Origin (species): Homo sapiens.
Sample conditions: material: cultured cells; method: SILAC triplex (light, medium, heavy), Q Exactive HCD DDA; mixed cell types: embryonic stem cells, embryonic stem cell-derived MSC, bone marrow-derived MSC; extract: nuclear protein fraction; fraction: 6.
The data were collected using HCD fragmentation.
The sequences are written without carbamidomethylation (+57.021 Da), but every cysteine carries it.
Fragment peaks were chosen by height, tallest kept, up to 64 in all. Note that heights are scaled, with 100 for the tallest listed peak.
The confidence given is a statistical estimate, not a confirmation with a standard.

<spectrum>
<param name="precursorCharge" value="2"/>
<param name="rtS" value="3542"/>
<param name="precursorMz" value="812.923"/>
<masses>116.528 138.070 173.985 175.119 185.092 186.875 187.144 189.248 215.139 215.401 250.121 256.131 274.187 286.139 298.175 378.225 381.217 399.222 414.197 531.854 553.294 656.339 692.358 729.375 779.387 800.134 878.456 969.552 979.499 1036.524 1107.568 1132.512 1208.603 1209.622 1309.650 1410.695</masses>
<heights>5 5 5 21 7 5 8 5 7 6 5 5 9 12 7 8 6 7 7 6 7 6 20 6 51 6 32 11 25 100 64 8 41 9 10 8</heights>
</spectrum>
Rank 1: LTTTTAGTVSSTTEVR - very high, 99%
Mods: none
Calculated mass: 1623.8315 Da
Taxon: Homo sapiens
Stretches of unproven order: L1-T2, S11-E14
Assigned peaks: 175.119 [y1], 187.144 [a2], 215.139 [b2], 274.187 [y2], 298.175 [b3-H2O], 399.222 [b4-H2O], 692.358 [y6], 729.375 [b8-H2O], 779.387 [y7], 878.456 [y8], 979.499 [y9], 1036.524 [y10], 1107.568 [y11], 1208.603 [y12], 1309.650 [y13], 1410.695 [y14]